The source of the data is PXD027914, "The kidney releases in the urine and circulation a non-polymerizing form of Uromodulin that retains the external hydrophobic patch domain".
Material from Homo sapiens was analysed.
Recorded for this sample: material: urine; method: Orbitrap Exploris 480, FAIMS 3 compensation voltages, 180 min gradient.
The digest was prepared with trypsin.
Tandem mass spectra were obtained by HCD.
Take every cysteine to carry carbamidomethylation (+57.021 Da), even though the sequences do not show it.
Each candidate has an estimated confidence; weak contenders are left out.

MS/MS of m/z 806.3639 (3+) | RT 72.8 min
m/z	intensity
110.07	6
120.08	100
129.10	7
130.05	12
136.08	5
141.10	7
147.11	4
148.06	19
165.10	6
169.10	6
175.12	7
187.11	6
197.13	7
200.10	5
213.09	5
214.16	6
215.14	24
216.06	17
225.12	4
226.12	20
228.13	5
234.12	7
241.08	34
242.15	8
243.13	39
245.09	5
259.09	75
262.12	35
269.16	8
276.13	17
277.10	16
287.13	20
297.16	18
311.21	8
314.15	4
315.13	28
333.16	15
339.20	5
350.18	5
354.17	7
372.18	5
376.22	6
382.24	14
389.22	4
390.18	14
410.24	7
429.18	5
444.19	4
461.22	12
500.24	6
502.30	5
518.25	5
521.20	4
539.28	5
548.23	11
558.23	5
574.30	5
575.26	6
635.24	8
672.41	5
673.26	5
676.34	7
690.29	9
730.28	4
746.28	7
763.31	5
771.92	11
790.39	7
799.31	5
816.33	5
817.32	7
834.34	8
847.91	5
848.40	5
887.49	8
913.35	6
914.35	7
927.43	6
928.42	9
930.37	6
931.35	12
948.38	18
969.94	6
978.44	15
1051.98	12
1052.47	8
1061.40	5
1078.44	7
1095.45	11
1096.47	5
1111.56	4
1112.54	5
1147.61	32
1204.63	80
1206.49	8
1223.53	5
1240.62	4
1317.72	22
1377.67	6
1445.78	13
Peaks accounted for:
| m/z | ion |
|---|---|
| 147.11 | y1 +K |
| 376.22 | y3 +TQ |
| 539.28 | y4 +Y |
| 676.34 | y5 +H |
| 790.39 | y6 +N |
| 927.43 | y7 +H |
| 1111.56 | y9 +AL |
| 1240.62 | y10 +E |
| 1377.67 | y11 +H |
| 847.91 | y14^2 +SVM |
| 978.44 | y16^2 +TC |
| 1051.98 | y17^2 +F |
| 216.06 | b2 +[Carbamyl]-GD |
| 315.13 | b3 +V |
| 129.10 | y1-H2O |
| 969.94 | y16-NH3^2 |
| 444.19 | b4-H2O |
| 287.13 | a3 |
| 110.07 | imm. H |
| 120.08 | imm. F |
| 136.08 | imm. Y |
Assignment: [Carbamyl]-GDVFTCSVMHEALHNHYTQK
Confidence: 70%
Measured neutral mass: 2416.070 Da